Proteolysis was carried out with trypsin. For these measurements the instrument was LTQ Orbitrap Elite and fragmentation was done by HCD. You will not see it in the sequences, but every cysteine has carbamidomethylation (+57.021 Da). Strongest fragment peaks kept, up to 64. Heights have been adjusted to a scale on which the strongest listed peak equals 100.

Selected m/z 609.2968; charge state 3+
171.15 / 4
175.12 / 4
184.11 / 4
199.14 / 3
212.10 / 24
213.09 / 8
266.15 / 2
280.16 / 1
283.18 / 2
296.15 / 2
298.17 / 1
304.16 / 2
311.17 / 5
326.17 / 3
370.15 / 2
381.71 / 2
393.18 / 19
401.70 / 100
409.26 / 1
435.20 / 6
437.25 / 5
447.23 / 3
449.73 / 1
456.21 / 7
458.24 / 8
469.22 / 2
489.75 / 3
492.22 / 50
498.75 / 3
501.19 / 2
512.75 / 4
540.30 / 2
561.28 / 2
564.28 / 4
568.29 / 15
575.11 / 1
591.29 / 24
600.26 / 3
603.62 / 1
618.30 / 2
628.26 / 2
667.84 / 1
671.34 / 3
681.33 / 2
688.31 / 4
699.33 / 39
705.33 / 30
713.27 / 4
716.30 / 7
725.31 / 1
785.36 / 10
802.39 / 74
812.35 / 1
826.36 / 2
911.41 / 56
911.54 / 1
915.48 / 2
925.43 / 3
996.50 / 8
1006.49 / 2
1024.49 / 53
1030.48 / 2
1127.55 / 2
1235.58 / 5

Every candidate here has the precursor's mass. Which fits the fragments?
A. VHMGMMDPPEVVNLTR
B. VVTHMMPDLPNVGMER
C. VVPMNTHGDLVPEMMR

B - VVTHMMPDLPNVGMER. Matched b and y ions per candidate: 1 for A, 24 for B and 2 for C.

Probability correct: 0.99
Peak labels:
| m/z | ion |
|---|---|
| 401.70 | y7++ |
| 802.39 | y7+ |
| 911.41 | b8+ |
| 1024.49 | b9+ |
| 492.22 | y4+ |
| 699.33 | b6+ |
| 705.33 | y6+ |
| 591.29 | y5+ |
| 212.10 | internal-PN |
| 393.18 | y7-NH3++ |
| 568.29 | b5+ |
| 785.36 | y7-NH3+ |
| 213.09 | internal-PD |
| 458.24 | y8++ |
| 996.50 | a9+ |
| 456.21 | b8++ |
| 435.20 | y3+ |
| 311.17 | internal-PNV |
| 437.25 | b4+ |
| 1235.58 | b11+ |
| 171.15 | a2+ |
| 688.31 | y6-NH3+ |
| 564.28 | y10++ |
| 175.12 | y1+ |
| 184.11 | internal-PN-CO |
| 512.75 | b9++ |
| 326.17 | internal-PDL |
| 671.34 | a6+ |
| 199.14 | b2+ |
| 501.19 | internal-THMM |
| 915.48 | y8+ |
| 540.30 | a5+ |
| 1127.55 | y10+ |
| 304.16 | y2+ |
| 618.30 | b11++ |
| 1006.49 | b9-H2O+ |
| 370.15 | internal-THM |
| 469.22 | internal-VTHM |
| 561.28 | b10++ |
| 296.15 | y5++ |
| 603.62 | p-NH3+++ |
| 449.73 | y8-NH3++ |
| 409.26 | a4+ |